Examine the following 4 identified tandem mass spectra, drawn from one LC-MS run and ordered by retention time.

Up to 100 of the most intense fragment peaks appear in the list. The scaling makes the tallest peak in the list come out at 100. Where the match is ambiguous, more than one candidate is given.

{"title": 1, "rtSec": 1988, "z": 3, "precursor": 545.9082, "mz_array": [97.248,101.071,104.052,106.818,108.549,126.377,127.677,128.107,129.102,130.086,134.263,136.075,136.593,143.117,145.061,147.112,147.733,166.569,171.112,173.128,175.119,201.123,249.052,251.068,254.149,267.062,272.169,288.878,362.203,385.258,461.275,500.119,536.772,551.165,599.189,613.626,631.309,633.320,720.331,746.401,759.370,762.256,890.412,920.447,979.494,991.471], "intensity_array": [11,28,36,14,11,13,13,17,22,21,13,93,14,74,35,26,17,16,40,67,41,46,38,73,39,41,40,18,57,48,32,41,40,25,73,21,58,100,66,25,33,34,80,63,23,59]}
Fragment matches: y1 147.112 | y3 362.203 | y4 461.275 | y6 633.320 | y7 746.401 | b2 145.061 | b5 500.119 | b6 599.189 | b7 762.256 | y1-H2O 129.102 | y1-NH3 130.086 | imm. Q 101.071 | imm. Y 136.075
Peptide: SGDSEVYQLGDVSQK + an aluminium ion in place of three protons (+23.958 Da) (site open) - 90%

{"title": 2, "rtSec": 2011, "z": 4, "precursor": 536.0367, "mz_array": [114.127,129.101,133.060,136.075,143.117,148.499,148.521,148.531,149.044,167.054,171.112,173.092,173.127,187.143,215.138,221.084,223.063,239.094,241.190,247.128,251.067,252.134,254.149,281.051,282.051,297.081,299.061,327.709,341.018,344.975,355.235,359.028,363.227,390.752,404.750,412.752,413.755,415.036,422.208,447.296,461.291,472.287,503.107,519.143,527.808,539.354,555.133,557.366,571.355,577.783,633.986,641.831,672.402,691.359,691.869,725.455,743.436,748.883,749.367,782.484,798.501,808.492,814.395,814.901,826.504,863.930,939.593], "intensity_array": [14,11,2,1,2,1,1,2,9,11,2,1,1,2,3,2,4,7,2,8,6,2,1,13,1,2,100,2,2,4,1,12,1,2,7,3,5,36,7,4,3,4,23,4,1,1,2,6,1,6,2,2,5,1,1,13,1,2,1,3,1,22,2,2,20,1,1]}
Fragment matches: y6^2 422.208 | y9^2 577.783 | y10^2 641.831 | y11^2 691.359 | y12^2 748.883 | y13^2 814.395 | y14^2 863.930 | imm. Y 136.075 | y13^2 M+1 814.901
Peptide: IKATVMDVKPVDYREYGR via the M+1 peak - 90%
PTMs: none; Monoisotopic mass: 2139.1147 Da

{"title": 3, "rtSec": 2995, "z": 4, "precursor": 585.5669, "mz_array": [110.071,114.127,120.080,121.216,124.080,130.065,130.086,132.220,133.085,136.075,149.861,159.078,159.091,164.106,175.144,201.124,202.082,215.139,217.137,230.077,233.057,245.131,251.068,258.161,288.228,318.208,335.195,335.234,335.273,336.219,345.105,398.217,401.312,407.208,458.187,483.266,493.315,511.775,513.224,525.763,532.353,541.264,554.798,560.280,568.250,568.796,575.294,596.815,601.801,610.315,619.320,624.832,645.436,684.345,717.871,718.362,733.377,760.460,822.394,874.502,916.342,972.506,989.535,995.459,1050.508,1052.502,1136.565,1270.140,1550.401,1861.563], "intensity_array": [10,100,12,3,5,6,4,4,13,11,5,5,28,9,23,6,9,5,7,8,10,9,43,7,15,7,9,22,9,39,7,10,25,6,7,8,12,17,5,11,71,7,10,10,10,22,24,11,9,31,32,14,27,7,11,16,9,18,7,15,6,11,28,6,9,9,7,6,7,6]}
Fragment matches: y1 175.144 | y2 288.228 | y3 401.312 | y4 532.353 | y5 645.436 | y6 760.460 | y7 874.502 | y8 989.535 | b4 493.315 | b8^2 483.266 | b9^2 511.775 | b10^2 568.796 | b11^2 619.320 | b13^2 733.377 | y8-NH3 972.506 | b10-NH3^2 560.280 | b11-H2O^2 610.315 | a1 114.127 | int. DN-CO 202.082 | int. IT 215.139 | int. IM-CO 217.137 | int. DN 230.077 | int. IM 245.131 | int. DND 345.105 | int. LDND 458.187 | imm. H 110.071 | imm. F 120.080
Peptide: (+28.03)-IITHPNFNGNTLDNDIMLIK(+28.03) - 90%
PTMs: dimethylation on the N-terminus and dimethylation on K20; Monoisotopic mass: 2338.2355 Da

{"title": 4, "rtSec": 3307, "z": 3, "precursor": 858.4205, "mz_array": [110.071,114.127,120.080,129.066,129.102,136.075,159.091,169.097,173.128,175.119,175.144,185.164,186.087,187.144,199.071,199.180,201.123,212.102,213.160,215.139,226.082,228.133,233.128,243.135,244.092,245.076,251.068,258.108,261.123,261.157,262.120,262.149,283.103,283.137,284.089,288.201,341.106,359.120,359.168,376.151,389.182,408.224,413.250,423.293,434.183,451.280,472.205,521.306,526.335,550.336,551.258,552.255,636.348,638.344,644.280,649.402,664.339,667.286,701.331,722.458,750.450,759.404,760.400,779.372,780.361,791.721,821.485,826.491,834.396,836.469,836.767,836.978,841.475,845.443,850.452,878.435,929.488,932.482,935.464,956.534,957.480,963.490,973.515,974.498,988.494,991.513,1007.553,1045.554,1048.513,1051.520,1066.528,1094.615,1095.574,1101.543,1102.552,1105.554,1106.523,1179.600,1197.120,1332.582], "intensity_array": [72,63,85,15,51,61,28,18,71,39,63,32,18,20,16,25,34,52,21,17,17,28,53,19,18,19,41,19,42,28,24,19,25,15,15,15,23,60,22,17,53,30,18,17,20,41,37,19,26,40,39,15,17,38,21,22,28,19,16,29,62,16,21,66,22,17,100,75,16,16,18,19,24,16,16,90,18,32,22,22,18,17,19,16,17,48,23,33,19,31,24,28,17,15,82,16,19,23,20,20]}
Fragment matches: y1 175.119 | y2 288.201 | y4 550.336 | y5 649.402 | y6 750.450 | y7 821.485 | y10 1094.615 | y13^2 760.400 | y19^2 1051.520 | b2 245.076 | b3 359.120 | b4 472.205 | b12 1332.582 | b3-H2O 341.106 | int. PDY 376.151 | imm. F 120.080 | imm. Y 136.075
Peptide: (+27.99)-SENLGQGDKPDYFSSVATVVYLR - 85%
PTMs: formylation on the N-terminus; Monoisotopic mass: 2572.2445 Da

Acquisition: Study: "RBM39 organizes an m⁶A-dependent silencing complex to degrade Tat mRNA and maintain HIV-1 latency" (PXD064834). This sample is of Homo sapiens origin. Conditions of this sample: strain: J-Lat 10.6 (latently HIV-1-infected Jurkat); material: cell lysate; extract: RNA pull-down eluate. The protease used was trypsin. The instrument was Orbitrap Fusion Lumos, and the fragmentation method was HCD.